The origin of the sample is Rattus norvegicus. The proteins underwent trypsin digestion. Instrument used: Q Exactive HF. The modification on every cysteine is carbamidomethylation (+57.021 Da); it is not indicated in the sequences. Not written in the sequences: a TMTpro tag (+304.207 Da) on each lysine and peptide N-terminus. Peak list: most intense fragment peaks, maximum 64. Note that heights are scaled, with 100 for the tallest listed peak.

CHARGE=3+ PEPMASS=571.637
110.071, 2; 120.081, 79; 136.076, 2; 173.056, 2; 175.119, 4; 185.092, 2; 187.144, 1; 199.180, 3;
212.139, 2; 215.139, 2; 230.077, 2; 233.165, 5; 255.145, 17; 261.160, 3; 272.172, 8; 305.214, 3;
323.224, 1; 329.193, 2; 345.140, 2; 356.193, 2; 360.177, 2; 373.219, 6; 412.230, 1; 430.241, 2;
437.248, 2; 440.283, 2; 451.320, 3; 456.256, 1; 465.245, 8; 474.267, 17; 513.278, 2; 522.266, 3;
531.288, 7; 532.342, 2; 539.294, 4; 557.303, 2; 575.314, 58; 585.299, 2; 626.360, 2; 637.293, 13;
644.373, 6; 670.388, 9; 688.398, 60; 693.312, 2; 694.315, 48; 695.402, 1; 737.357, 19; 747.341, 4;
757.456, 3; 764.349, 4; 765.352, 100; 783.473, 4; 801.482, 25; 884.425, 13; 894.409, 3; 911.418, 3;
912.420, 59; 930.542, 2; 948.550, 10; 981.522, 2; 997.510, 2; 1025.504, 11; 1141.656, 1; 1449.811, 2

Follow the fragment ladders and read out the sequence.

Precursor m/z = 571.637, charge = 3+, neutral mass = 1711.889 Da.

With water plus a proton (19.018) as the starting point, the y ladder from the C-terminus reads:
y1 175.119: +156.101 = R
y2 272.172: +97.053 = P
y3 373.219: +101.047 = T
y4 474.267: +101.048 = T
y5 575.314: +101.047 = T
y6 688.398: +113.084 = L/I
y7 801.482: +113.084 = L/I
y8 948.550: +147.068 = F
Subtracting the last y ion from MH+: 764.35 = an unread stretch

Starting from a proton (1.007), the b series reads from the N-terminus:
b1 465.245: +464.238 = C(+57.02) with the terminal +304.21
b2 522.266: +57.021 = G
b3 637.293: +115.027 = D
b4 694.315: +57.022 = G
b5 765.352: +71.037 = A
b6 912.420: +147.068 = F
b7 1025.504: +113.084 = L/I

Peptide matched to the spectrum: CGDGAFLLTTTPR, computed mass 1711.889 Da. The steps do not tell L from I, so the letters chosen there are not shown by the ladders.

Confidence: 99%
Peak labels: 120.081 (imm(F)), 173.056 (internal-GD), 175.119 (y1), 187.144 (internal-LT-CO), 215.139 (internal-LT), 230.077 (internal-GDG), 233.165 (internal-FL-CO), 255.145 (y2-NH3), 261.160 (internal-FL), 272.172 (y2), 305.214 (whole tag), 356.193 (y3-NH3), 373.219 (y3), 437.248 (a1), 456.256 (y4-H2O), 465.245 (b1), 474.267 (y4), 522.266 (b2), 557.303 (y5-H2O), 575.314 (y5), 637.293 (b3), 670.388 (y6-H2O), 688.398 (y6), 694.315 (b4), 737.357 (a5), 747.341 (b5-H2O), 765.352 (b5), 783.473 (y7-H2O), 801.482 (y7), 884.425 (a6), 894.409 (b6-H2O), 912.420 (b6), 930.542 (y8-H2O), 948.550 (y8), 997.510 (a7), 1025.504 (b7)